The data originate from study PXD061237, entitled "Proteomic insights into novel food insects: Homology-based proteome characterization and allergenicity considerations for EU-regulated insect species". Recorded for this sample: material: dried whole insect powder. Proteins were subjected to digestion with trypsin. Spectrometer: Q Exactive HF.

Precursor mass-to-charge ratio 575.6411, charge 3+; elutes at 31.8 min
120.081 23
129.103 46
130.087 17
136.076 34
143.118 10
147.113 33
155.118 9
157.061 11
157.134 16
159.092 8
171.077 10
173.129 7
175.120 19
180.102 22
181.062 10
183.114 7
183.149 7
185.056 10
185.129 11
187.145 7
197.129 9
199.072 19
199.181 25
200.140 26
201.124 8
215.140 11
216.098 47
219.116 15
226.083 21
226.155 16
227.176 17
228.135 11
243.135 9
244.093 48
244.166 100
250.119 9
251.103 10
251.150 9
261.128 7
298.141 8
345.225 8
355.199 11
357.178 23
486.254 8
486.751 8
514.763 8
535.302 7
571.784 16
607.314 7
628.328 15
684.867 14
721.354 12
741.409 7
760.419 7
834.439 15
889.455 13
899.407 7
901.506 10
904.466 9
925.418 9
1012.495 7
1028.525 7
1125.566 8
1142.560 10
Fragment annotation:
244.166  y2
244.093  b2
216.098  a2
129.103  y1-H2O
136.076  Y immonium
147.113  y1
200.140  LN-CO internal
199.181  LL-CO internal
357.178  b3
226.083  b2-H2O
130.087  y1-NH3
227.176  LL internal
226.155  y2-H2O
571.784  y10²⁺
628.328  y11²⁺
834.439  y7
684.867  y12²⁺
721.354  y6
355.199  y3-H2O
228.135  LN internal
215.140  EL-CO internal
1142.560  y10
251.150  HL internal
243.135  EL internal
298.141  AEP internal
486.751  y8²⁺ iso1
486.254  y8²⁺
514.763  y9²⁺
607.314  y5
741.409  y13²⁺
1028.525  y9
Interpretation: NELLLNGHLNYAEPK
Probability: 0.99
Mods: none; Molecular formula: C77H121N21O24; Calculated mass: 1723.8893 Da; Mass error: +7.0 ppm; Cleavages seen: 11 of 14; Source protein: Apolipophorins (Q9U943); Protein positions: 1185-1199; Measured neutral mass: 1723.901 Da; Order taken from the database: N1-E2, Y11-E13